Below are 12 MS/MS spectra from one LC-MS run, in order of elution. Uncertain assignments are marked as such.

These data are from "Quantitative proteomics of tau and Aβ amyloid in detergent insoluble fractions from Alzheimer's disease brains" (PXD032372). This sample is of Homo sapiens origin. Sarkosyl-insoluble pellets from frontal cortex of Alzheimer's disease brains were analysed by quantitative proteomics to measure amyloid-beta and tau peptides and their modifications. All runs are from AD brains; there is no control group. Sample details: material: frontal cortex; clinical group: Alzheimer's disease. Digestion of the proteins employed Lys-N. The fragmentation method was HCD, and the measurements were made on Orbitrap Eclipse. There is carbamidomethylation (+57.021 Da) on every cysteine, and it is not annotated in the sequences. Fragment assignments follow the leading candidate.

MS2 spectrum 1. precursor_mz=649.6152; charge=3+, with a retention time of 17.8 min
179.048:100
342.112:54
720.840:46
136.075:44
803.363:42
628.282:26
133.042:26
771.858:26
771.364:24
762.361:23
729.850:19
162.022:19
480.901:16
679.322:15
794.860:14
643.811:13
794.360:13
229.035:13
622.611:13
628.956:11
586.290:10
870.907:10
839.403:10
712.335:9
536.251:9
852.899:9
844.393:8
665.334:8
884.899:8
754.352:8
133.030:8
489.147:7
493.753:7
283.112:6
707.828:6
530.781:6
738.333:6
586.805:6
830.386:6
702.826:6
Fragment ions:
- y1 +C, 179.048
- y2 +Y, 342.112
- y3 +M[+15.9949], 489.147
- b8^2+, 493.753
- b10^2+ +GQ, 586.290
- b11^2+ +D, 643.811
- b12^2+ +A, 679.322
- b13^2+ +T, 729.850
- b14^2+ +M[+15.9949], 803.363
- b15^2+ +Y, 884.899
- b13-H2O^2+, 720.840
- b14-H2O^2+, 794.360
- b14-NH3^2+, 794.860
- p-CH4SO^3+, 628.282
- imm C(cam), 133.042
- imm Y, 136.075
Best hit: KRSENKNEGQDATM[+15.9949]YC - good
Error: -1.1 ppm; Cleavages seen: 7 of 15; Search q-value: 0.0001; Protein's organism: Homo sapiens; Neutral mass: 1945.824 Da

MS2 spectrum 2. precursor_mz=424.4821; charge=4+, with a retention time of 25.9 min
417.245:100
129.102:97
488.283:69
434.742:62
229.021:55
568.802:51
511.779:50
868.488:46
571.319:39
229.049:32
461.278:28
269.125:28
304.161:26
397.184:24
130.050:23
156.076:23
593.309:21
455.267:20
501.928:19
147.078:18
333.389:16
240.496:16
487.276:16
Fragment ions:
- y2 +RE, 304.161
- y3 +I, 417.245
- y4 +A, 488.283
- b7^2+, 434.742
- b9^2+ +PG, 511.779
- b10^2+ +N, 568.802
- y1-H2O, 130.050
- internal-PGN, 269.125
Best hit: KFARHVEPGNAAIRE - good
Error: -1.1 ppm; Cleavages seen: 6 of 14; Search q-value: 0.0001; Protein's organism: Homo sapiens; Neutral mass: 1693.899 Da

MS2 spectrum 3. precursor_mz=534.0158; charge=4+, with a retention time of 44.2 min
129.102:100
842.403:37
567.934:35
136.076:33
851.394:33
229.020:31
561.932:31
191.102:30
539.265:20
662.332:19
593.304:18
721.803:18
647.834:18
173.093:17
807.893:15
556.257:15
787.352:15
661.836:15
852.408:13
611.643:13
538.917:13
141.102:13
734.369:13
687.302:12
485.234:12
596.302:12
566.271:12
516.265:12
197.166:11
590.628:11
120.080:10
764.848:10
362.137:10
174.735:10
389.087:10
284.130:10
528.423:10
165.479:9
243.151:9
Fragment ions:
- y2 +TA, 191.102
- b6, 734.369
- b10^2+, 593.304
- b11^2+ +H, 661.836
- b13^2+ +YE, 807.893
- b13^3+, 538.917
- b14^2+ +S, 851.394
- b14^3+, 567.934
- y2-H2O, 173.093
- b9-NH3^2+, 516.265
- b14-H2O^2+, 842.403
- imm Y, 136.076
- b11^2+ 13C, 662.332
Best hit: KLVDYDSARHHYESLQTA - good
Error: +2.5 ppm; Cleavages seen: 6 of 17; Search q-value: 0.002; Protein's organism: Homo sapiens; Neutral mass: 2132.034 Da

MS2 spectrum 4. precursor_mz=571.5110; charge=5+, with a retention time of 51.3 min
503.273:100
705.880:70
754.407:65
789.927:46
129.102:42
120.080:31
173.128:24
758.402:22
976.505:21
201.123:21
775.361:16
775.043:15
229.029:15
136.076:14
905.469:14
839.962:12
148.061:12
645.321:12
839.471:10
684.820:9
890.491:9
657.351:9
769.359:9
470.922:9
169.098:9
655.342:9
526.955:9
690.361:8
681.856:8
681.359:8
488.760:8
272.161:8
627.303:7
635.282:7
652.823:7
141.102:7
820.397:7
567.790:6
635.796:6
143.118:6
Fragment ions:
- y13^2+, 657.351
- y14^2+ +P, 705.880
- y14^3+, 470.922
- y15^2+ +P, 754.407
- y15^3+, 503.273
- y16^2+ +A, 789.927
- y16^3+, 526.955
- y17^2+ +V, 839.471
- b7, 645.321
- b8 +L, 758.402
- b9 +F, 905.469
- b10 +A, 976.505
- b10^2+, 488.760
- y1-H2O, 129.102
- b7-H2O, 627.303
- internal-AP-CO, 141.102
- internal-AP, 169.098
- internal-SL-CO, 173.128
- internal-SL, 201.123
- internal-AVT, 272.161
- imm F, 120.080
Best hit: KSSGPTSLFAVTVAPPGARQGQQQAGGKK - good
Error: -2.5 ppm; Cleavages seen: 9 of 28; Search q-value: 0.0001; Protein's organism: Homo sapiens; Neutral mass: 2852.519 Da

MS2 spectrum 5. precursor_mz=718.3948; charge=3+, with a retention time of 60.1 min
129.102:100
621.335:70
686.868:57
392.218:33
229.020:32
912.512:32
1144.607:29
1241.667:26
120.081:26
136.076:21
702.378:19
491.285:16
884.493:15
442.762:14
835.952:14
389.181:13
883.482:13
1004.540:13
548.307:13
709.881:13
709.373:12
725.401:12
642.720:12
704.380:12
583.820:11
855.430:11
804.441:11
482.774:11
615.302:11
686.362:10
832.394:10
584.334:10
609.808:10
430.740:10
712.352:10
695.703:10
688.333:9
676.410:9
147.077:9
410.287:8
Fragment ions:
- y2 +AG, 147.077
- y6, 676.410
- y10, 1144.607
- y11 +P, 1241.667
- y11^2+, 621.335
- b8, 912.512
- y18-NH3^2+, 1004.540
- imm F, 120.081
Best hit: KIQDKEGIPPDQQRLIFAG - tentative
Neutral mass: 2152.163 Da

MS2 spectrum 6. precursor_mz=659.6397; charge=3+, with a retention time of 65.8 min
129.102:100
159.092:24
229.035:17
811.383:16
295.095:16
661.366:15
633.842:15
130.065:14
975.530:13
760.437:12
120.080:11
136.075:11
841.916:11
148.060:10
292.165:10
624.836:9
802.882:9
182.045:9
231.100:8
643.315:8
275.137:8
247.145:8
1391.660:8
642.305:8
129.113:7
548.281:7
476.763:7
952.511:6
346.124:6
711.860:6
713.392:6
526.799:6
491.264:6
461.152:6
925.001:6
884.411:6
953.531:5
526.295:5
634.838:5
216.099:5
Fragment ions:
- y1 +E, 148.060
- y2 +M[+15.9949], 295.095
- b2 +KY, 292.165
- b9^2+, 526.295
- b11^2+ +TN, 633.842
- b14^2+ +WDD, 841.916
- y3-CH4SO, 346.124
- y4-CH4SO, 461.152
- b2-NH3, 275.137
- b11-H2O^2+, 624.836
- imm Y, 136.075
- imm W, 159.092
- b9^2+ 13C, 526.799
Best hit: KYPIEHGIITNWDDM[+15.9949]E - good
Error: -0.7 ppm; Cleavages seen: 5 of 15; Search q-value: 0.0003; Neutral mass: 1975.897 Da

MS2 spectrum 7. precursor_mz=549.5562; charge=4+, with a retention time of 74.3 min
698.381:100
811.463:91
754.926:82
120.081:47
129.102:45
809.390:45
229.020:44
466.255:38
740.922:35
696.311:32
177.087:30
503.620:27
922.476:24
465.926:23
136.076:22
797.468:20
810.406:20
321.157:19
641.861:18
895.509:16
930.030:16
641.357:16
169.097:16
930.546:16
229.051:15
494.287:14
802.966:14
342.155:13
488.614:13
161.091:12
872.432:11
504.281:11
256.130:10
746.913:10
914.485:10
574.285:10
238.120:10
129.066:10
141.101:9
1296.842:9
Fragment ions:
- y2 +AA, 161.091
- y7, 574.285
- y10 +NII, 914.485
- b11^2+, 641.357
- b12^2+ +N, 698.381
- b12^3+, 465.926
- b13^2+ +I, 754.926
- b13^3+, 503.620
- b14^2+ +I, 811.463
- b16^2+ +PA, 895.509
- b14-NH3^2+, 802.966
- b17-H2O^2+, 930.030
- internal-GA, 129.066
- internal-PA-CO, 141.101
- internal-PA, 169.097
- internal-PAS-H2O, 238.120
- internal-PAS, 256.130
- b11^2+ 13C, 641.861
Best hit: KLWRDGRGALQNIIPASTGAA - good
Error: -0.6 ppm; Cleavages seen: 6 of 20; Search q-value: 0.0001; Protein's organism: Homo sapiens; Neutral mass: 2194.196 Da

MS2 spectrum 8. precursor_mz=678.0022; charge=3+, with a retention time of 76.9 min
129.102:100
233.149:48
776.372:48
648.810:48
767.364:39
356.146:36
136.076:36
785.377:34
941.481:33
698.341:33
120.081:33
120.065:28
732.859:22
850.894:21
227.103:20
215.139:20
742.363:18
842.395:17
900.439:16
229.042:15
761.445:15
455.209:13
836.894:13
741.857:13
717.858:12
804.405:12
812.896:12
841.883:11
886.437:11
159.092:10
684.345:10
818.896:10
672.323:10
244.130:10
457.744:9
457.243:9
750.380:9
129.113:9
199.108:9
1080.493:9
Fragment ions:
- y1 +T, 120.065
- y2 +L, 233.149
- b8, 941.481
- b11^2+ +PEE, 648.810
- b12^2+ +V, 698.341
- b13^2+ +S, 741.857
- b14^2+ +S, 785.377
- b15^2+ +M, 850.894
- b16^2+ +V, 900.439
- y2-H2O, 215.139
- b13-H2O^2+, 732.859
- b14-H2O^2+, 776.372
- b15-H2O^2+, 841.883
- b15-NH3^2+, 842.395
- p-NH3^3+, 672.323
- internal-PE-CO, 199.108
- internal-PE, 227.103
- internal-PEE, 356.146
- imm F, 120.081
- imm Y, 136.076
- b13^2+ 13C, 742.363
Best hit: KGETKSFYPEEVSSMVLT - good
Error: -1.1 ppm; Cleavages seen: 8 of 17; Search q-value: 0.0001; Protein's organism: Homo sapiens; Neutral mass: 2030.985 Da

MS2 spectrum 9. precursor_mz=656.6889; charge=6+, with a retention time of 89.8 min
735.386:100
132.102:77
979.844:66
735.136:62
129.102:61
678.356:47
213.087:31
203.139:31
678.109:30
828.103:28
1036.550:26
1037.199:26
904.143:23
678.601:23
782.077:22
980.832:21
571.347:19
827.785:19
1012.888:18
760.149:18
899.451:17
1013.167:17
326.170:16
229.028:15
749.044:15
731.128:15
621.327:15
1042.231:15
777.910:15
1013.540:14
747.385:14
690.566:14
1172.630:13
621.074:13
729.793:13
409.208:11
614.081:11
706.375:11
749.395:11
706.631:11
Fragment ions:
- y1 +L, 132.102
- y2 +A, 203.139
- b17^3+, 706.375
- b19^2+ +QV, 1172.630
- b19^3+, 782.077
- b20^3+ +H, 827.785
- b24^3+, 979.844
- b26^3+ +VA, 1036.550
- internal-PDL, 326.170
Best hit: KIHEEEVRELQEQLARQQVHVELDVAKPDLTAAL - tentative
Neutral mass: 3934.090 Da

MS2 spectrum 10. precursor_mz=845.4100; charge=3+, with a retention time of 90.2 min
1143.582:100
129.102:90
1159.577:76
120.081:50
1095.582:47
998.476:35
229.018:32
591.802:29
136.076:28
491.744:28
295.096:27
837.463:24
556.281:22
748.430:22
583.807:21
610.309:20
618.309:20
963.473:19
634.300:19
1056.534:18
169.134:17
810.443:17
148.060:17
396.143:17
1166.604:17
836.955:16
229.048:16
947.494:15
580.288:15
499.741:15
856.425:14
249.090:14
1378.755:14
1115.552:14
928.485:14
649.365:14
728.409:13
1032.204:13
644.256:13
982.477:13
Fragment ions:
- y1 +E, 148.060
- y2 +M[+15.9949], 295.096
- y3 +T, 396.143
- y5 +FT, 644.256
- b6, 728.409
- b11^2+, 610.309
- imm F, 120.081
- imm Y, 136.076
Best hit: KIKWGDAGAEYVVESTGVFTTM[+15.9949]E - good
Error: +1.4 ppm; Cleavages seen: 6 of 22; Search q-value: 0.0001; Protein's organism: Homo sapiens; Neutral mass: 2533.208 Da

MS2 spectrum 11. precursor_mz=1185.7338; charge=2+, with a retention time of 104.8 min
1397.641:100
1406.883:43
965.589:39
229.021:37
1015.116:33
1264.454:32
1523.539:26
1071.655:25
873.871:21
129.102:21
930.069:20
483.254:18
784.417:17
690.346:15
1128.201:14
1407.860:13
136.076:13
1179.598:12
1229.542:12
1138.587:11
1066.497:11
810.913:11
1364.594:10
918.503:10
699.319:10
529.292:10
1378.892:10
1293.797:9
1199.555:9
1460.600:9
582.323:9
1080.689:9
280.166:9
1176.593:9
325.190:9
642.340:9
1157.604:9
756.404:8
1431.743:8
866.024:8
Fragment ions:
- b10, 1080.689
- b13 +GGV, 1293.797
- b14 +L, 1406.883
- b17^2+ +PNI, 866.024
- b18^2+ +Q, 930.069
- b19^2+ +A, 965.589
- b20^2+ +V, 1015.116
- b21^2+ +L, 1071.655
- b22^2+ +L, 1128.201
- a14, 1378.892
- internal-LPN, 325.190
Best hit: KLLGRVTIAQGGVLPNIQAVLLP - good
Error: +0.3 ppm; Cleavages seen: 9 of 22; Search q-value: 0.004; Neutral mass: 2369.453 Da

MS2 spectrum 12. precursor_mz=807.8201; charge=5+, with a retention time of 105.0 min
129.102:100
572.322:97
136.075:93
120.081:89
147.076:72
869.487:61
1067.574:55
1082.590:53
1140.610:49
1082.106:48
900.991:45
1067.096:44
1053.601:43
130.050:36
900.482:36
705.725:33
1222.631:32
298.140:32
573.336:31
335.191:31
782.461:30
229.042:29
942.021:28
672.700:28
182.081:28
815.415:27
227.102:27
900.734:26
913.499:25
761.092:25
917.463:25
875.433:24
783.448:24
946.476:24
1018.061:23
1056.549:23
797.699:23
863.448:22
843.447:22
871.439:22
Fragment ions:
- y1 +Q, 147.076
- b5, 572.322
- b6^2+ +P, 335.191
- b7 +I, 782.461
- b8 +S, 869.487
- y1-NH3, 130.050
- internal-PEA, 298.140
- imm Y, 136.075
Best hit: KCGLLPISPEALSLGEVAYHDYHGILVDEEEKVLIQ - tentative
Neutral mass: 4034.064 Da